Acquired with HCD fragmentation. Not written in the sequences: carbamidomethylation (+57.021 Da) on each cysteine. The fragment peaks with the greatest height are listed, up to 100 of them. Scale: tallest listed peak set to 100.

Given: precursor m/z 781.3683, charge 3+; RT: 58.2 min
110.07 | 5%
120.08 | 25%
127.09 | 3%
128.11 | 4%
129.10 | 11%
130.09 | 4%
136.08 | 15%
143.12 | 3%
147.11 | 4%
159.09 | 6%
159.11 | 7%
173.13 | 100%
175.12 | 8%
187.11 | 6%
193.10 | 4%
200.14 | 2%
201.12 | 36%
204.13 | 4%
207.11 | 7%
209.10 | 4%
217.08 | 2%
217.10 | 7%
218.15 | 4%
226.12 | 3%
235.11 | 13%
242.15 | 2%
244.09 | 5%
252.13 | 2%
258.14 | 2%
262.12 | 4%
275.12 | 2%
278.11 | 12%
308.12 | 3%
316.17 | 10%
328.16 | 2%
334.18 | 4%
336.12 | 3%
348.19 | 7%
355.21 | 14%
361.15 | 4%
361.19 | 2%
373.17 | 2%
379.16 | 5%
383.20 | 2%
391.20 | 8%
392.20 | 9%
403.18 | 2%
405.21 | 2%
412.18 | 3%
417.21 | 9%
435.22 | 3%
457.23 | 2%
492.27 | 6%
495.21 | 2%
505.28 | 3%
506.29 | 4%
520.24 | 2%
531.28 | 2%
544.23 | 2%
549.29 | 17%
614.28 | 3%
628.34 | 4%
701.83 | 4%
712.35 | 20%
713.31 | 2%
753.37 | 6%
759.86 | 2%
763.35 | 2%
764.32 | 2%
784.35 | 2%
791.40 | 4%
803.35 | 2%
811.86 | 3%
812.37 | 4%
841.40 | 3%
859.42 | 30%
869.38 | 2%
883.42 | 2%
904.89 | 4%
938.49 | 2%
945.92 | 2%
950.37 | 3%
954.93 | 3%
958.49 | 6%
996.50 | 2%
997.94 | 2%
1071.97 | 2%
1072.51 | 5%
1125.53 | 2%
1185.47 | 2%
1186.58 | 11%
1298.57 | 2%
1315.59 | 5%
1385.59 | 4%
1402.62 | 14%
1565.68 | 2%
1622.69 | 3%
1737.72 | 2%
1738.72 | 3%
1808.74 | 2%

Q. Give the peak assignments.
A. y1 147.11, y2 218.15, y3 355.21, y4 492.27, y5 549.29, y6 712.35, y7 859.42, y8 958.49, y10 1186.58, y12++ 701.83, y15++ 869.38, b2 201.12, b3 348.19, b4 435.22, y1-H2O 129.10, y1-NH3 130.09, y2-H2O 200.14, y14-NH3++ 803.35, y17-NH3++ 945.92, b4-H2O 417.21, a2 173.13, internal-SV-CO 159.11, internal-SV 187.11, internal-FS-CO 207.11, internal-HA 209.10, internal-SE 217.08, internal-FS-H2O 217.10, internal-FS 235.11, internal-EN 244.09, internal-SVA 258.14, internal-HH 275.12, internal-GYS 308.12, internal-VFS-H2O 316.17, internal-NNV 328.16, internal-VFS 334.18, internal-DGY 336.12, internal-NVF 361.19, internal-SVAD 373.17, internal-GHHA 403.18, internal-FSVA 405.21, internal-YGHH 495.21, imm(H) 110.07, imm(F) 120.08, imm(Y) 136.08

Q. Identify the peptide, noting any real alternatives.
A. TVFSVADGYSENNVFYGHHAK
Confidence: very strong, 99%

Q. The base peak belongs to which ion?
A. The ion at m/z 173.13 is a2, corresponding to the first 2 residues (TV), charge 1+, minus CO.

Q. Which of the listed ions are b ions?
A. b2, b3 and b4.

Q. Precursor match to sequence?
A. The calculated m/z is 781.3661, so the error is +2.9 ppm.

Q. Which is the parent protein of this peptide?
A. WD repeat-containing protein 1 (WDR1, O75083), residues 514 to 534.